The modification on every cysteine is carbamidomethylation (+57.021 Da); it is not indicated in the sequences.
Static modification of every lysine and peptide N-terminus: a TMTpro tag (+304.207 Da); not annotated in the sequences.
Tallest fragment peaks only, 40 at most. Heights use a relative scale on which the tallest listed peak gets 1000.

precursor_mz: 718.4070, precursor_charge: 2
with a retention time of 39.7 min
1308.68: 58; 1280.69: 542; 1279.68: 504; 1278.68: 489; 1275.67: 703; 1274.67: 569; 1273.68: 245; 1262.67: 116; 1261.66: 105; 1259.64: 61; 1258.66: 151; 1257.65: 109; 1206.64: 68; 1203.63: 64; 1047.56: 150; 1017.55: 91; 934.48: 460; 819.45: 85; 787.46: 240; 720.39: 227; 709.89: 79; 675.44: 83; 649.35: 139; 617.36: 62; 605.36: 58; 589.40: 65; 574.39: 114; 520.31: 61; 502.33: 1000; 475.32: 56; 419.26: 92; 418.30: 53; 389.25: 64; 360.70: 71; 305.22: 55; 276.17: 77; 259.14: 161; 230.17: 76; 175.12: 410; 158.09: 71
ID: NTEAVDLITR, 99%
Precursor error: -0.6 ppm
Matched intensity: 45%
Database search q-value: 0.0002
Source protein: Large ribosomal subunit protein bL27m (MRPL27, Q9P0M9)
Order taken from the database: none
Interpreted peaks: y4 (502.33), b6 (934.48), y1 (175.12), y7 (787.46), b4 (720.39), y2-NH3 (259.14), b7 (1047.56), b3 (649.35), b1 (419.26), y9 (1017.55), b5 (819.45), p-NH3++ (709.89), y2 (276.17), y1-NH3 (158.09), y3 (389.25), y5 (617.36), b2 (520.31), cleaved tag (305.22)

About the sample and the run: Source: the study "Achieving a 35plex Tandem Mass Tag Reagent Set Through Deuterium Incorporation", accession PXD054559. The material is from Homo sapiens. Experimental condition: material: cells. Proteins were cut into peptides with trypsin. Tandem mass spectra were obtained by HCD.